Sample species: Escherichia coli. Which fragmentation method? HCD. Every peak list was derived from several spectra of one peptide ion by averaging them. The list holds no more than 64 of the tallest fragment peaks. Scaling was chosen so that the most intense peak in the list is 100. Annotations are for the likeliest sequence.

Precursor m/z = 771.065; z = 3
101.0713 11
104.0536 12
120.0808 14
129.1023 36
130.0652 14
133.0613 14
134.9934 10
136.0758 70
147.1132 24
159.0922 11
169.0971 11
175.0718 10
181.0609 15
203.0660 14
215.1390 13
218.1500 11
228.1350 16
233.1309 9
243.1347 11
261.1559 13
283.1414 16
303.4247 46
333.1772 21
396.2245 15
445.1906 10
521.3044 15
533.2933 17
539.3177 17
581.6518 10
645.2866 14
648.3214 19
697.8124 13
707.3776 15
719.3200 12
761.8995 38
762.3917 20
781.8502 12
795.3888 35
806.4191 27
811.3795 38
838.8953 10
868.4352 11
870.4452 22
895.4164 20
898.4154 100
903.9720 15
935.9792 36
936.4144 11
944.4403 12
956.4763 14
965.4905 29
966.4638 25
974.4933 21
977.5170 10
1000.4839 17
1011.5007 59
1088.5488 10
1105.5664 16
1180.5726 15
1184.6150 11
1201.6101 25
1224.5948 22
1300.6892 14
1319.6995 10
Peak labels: y1 +K (147.1132), y2 +A (218.1500), y3 +D (333.1772), y5 +TV (533.2933), y6 +D (648.3214), y7 +Y (811.3795), y8 +S (898.4154), y9 +I (1011.5007), b6 (539.3177), b11 (974.4933), b15 (1300.6892), y1-H2O (129.1023), b6-H2O (521.3044), b11-H2O (956.4763), internal-LGG (228.1350), imm Y (136.0758)
Peptide call: GPSALLYGSGALGGVISYDTVDAK
Chance of being right: 0.99
PTMs: none
Formula: C103H163N25O35
Bond coverage: 10 of 23
Order taken from the database: G1-L6, Y7-A11, L12-V15, T20-V21